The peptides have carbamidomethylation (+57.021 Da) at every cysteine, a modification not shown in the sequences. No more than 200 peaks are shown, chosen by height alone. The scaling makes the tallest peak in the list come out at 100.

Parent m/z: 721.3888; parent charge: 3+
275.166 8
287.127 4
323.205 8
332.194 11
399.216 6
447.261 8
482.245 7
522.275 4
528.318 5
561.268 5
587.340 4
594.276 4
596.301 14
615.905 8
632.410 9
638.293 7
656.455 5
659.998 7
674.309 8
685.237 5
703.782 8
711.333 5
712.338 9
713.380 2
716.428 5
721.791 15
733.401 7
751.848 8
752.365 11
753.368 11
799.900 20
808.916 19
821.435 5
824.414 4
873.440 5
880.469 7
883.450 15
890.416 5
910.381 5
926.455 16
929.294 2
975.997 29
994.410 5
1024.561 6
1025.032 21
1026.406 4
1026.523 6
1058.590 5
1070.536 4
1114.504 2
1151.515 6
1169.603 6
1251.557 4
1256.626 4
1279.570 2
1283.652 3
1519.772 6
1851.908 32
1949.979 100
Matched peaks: 275.166 -> y2, 332.194 -> y3, 447.261 -> int. VSFI, 528.318 -> b5-H2O, 596.301 -> y5, 711.333 -> y6, 716.428 -> b7, 752.365 -> y13++, 799.900 -> y14-H2O++, 808.916 -> y14++, 824.414 -> y7, 873.440 -> y15-H2O++, 1025.032 -> y18++, 1283.652 -> y11, 1949.979 -> y17
Match: IVVSFIGYKTETIDYTGQK (0.99)
Formula: C100H156N22O31 | Calculated mass: 2161.1307 Da | Share of listed intensity explained: 42% | Observed mass: 2161.145 Da

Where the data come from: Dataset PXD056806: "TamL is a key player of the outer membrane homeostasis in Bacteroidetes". Species sampled: Flavobacterium johnsoniae. Digestion of the proteins employed trypsin. Spectrometer: timsTOF Pro.